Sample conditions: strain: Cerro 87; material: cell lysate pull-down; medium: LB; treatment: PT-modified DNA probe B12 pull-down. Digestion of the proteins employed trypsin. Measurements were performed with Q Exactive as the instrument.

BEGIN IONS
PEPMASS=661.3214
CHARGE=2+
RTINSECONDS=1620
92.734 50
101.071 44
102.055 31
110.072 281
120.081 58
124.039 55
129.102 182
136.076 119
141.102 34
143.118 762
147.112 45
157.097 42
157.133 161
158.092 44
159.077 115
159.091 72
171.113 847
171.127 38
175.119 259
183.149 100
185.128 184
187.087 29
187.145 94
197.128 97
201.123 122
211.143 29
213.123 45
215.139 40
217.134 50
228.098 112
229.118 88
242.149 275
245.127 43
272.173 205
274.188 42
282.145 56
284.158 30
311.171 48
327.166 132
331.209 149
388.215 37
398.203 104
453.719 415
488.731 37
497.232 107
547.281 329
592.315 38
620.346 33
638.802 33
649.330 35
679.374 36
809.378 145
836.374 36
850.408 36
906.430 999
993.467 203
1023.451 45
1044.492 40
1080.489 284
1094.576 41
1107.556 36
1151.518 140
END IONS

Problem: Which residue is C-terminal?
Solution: Arginine [R].

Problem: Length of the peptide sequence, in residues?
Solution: 13 residues.

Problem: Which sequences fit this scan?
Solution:
- GLASSPFDSEGVR (confidence 99%)

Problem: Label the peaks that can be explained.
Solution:
175.119  y1
274.188  y2
331.209  y3
547.281  y5
809.378  y7
906.430  y8
453.719  y8^2+
993.467  y9
497.232  y9^2+
1080.489  y10
1151.518  y11
171.113  b2
242.149  b3
158.092  y1-NH3
311.171  b4-H2O
398.203  b5-H2O
143.118  a2
129.102  internal GV-CO
157.097  internal GV
157.133  internal LA-CO
159.077  internal AS
185.128  internal LA
217.134  internal PF-CO
245.127  internal PF
102.055  Imm-E
120.081  Imm-F

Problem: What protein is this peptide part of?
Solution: Metalloprotease PmbA (pmbA, A0A2T9QDN3), residues 300 to 312; it is shared, with other genes numbering 2.

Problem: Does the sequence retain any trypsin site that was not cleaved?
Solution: No missed sites.